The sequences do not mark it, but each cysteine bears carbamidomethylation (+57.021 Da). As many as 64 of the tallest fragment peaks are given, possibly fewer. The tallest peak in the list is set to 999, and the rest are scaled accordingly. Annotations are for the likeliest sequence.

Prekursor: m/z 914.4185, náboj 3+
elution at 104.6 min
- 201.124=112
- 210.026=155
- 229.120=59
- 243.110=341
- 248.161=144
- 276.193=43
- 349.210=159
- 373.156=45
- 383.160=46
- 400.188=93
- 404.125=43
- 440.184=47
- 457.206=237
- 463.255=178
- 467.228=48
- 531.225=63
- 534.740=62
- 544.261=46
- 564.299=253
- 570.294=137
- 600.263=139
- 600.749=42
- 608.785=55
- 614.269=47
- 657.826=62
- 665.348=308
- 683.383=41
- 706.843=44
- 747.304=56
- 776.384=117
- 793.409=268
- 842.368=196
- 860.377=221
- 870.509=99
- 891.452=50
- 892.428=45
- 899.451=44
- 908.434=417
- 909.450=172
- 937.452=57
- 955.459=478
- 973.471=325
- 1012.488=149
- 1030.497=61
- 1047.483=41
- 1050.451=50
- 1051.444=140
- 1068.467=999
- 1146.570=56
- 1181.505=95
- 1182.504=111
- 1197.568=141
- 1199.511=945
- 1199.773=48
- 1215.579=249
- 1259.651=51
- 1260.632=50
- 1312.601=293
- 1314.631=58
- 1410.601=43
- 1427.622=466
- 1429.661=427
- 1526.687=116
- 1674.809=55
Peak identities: y9 1068.467 | y10 1199.511 | b10-H2O 955.459 | y12 1427.622 | b15 1429.661 | y8 908.434 | internal GGQ 243.110 | b10 973.471 | y6 665.348 | y11 1312.601 | y7 793.409 | y5 564.299 | b13 1215.579 | b9 860.377 | b9-H2O 842.368 | y4 463.255 | y3 349.210 | b11-H2O 1012.488 | y2 248.161 | b13-H2O 1197.568 | y9-NH3 1051.444 | y10²⁺ 600.263 | y7-NH3 776.384 | y13 1526.687 | internal DL-CO 201.124 | y10-H2O iso1 1182.504 | y10-H2O 1181.505 | internal GQVD 400.188 | b6 531.225 | y9²⁺ 534.740 | b11 1030.497 | internal DL 229.120 | b14 1314.631 | b8 747.304 | y9-H2O 1050.451 | b6-CH4SO 467.228 | b7-H2O 614.269 | internal GPAM(+15.99) 373.156 | internal CDQ 404.125 | y12-NH3 1410.601
Best hit: GTGPAM(+15.99)TDLLGGQVDIMCDQTTNTTK
ID confidence: probable, 90%
Alternatives: GTGP(+15.99)AMTDLLGGQVDIMCDQTTNTTK (unlikely, 10%)
Positional isomers that this scan does not fully resolve.
Chemical formula: C110H185N31O44S3; Calculated mass: 2740.2354 Da; Precursor error: -0.6 ppm; Share of listed intensity explained: 83%; Backbone bonds with an ion: 17 of 25; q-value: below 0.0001

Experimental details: The protease here was trypsin. Acquisition instrument: Q Exactive.